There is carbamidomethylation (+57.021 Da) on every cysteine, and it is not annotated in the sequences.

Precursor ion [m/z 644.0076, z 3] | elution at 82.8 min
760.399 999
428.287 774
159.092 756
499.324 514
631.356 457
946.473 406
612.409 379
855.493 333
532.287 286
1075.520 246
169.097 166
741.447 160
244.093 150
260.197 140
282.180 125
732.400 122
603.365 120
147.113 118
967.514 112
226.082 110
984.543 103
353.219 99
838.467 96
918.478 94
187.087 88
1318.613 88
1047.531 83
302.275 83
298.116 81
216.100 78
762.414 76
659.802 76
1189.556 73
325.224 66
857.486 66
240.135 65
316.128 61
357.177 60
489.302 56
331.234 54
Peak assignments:
- 147.11: y1
- 159.09: W immonium
- 169.10: int AP
- 216.10: int EN-CO
- 226.08: int EN-H2O
- 240.14: int APA
- 244.09: int EN
- 260.20: y2
- 282.18: int IAP
- 316.13: int EW
- 331.23: y3
- 353.22: int IAPA
- 357.18: int NEI
- 428.29: y4
- 499.32: y5
- 532.29: b4
- 603.37: a5
- 612.41: y6
- 631.36: b5
- 659.80: b10++
- 732.40: a6
- 741.45: y7
- 760.40: b6
- 838.47: y8-NH3
- 855.49: y8
- 918.48: a7
- 946.47: b7
- 967.51: y9-NH3
- 984.54: y9
- 1047.53: a8
- 1075.52: b8
- 1189.56: b9
- 1318.61: b10
Proposed peptides: {"DRFLVEWENEIAPAIK": "very strong, 99%"}
Mods: none; Calculated monoisotopic mass: 1928.9996 Da; Mass error: +0.7 ppm; Bond coverage: 12 of 15; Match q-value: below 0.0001; Protein's organism: Ectocarpus siliculosus; Residues whose order the peaks leave open: D1-L4

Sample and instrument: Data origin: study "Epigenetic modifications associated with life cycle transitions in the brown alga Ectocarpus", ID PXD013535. The origin of the sample is Ectocarpus siliculosus. Sample details: strain: Ec32; material: histones from isolated nuclei; extract: acid-extracted histones, SDS-PAGE gel band, protease digest. Proteolysis: trypsin. For these measurements the instrument was Q Exactive HF-X and fragmentation was done by HCD.